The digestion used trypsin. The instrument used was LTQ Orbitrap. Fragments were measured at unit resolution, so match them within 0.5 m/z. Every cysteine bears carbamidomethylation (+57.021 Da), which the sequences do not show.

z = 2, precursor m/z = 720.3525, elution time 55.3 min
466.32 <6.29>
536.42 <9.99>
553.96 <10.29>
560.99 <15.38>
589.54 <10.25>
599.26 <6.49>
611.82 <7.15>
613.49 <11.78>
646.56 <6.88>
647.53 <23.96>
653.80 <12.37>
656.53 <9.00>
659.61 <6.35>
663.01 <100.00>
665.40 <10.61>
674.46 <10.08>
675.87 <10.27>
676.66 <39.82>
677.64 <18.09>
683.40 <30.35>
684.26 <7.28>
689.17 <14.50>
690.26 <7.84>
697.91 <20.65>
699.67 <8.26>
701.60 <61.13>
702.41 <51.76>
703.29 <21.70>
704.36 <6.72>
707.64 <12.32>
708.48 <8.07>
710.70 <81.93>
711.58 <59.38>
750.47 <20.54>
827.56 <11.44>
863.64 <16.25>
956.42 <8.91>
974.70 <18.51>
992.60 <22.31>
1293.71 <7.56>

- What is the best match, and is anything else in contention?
  - DGFKEIHFFGDK, probability 99%

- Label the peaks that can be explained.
  466.32 (y4) | 613.49 (y5 +F) | 750.47 (y6 +H) | 863.64 (y7 +I) | 992.60 (y8 +E) | 560.99 (y9^2 +K) | 663.01 (y11^2 +GF) | 827.56 (b7) | 974.70 (b8 +F) | 1293.71 (b11 +FGD) | 647.53 (b11^2)

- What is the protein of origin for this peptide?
  Phosphomannomutase (SEC53, P07283), residues 206 to 217.

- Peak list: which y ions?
  y4, y5, y6, y7, y8, y9 and y11.